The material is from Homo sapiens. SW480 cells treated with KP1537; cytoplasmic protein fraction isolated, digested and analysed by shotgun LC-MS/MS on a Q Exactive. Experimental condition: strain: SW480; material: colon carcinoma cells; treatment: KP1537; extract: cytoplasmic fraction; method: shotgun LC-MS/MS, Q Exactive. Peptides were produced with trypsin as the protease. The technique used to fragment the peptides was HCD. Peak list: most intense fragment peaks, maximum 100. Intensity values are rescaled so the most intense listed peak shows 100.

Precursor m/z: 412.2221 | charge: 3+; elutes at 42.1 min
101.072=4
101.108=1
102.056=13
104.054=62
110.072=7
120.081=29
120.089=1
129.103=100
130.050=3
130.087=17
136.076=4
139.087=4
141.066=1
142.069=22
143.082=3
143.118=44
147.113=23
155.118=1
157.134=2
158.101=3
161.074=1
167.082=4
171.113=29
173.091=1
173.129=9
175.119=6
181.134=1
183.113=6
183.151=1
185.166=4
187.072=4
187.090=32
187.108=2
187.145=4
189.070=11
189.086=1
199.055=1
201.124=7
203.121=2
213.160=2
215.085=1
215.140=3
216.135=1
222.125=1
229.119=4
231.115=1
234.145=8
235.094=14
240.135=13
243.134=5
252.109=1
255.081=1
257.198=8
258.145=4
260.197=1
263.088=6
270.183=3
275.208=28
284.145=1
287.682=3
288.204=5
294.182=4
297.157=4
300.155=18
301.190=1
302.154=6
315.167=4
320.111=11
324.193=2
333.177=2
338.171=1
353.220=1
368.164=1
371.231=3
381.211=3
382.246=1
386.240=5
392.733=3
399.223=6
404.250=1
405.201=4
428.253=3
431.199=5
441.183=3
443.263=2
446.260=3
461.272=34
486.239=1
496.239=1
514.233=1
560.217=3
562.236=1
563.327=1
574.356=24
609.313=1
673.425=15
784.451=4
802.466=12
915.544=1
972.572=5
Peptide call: MMGLEVLGEKK [very strong, 99%]
Molecular formula: C53H95N13O16S2
Mass error: -1.3 ppm
Share of listed intensity explained: 56%
Observed mass: 1233.644 Da
Order not shown by the fragments: none
Peak labels: imm. K = 101.108; imm. E = 102.056; imm. M = 104.054; y1-H2O = 129.103; y1-NH3 = 130.087; y1 = 147.113; a2 = 235.094; y2-H2O = 257.198; b2 = 263.088; int. VLG = 270.183; y2 = 275.208; y5^2+ = 287.682; int. GEK-H2O = 297.157; int. GLE = 300.155; int. MGL = 302.154; int. GEK = 315.167; b3 = 320.111; y3-H2O = 386.240; y7-H2O^2+ = 392.733; int. GLEV = 399.223; y3 = 404.250; int. LGEK = 428.253; int. MGLE = 431.199; y4-H2O = 443.263; y4 = 461.272; b5 = 562.236; y5 = 574.356; y6 = 673.425; y7-H2O = 784.451; y7 = 802.466; y8 = 915.544; y9 = 972.572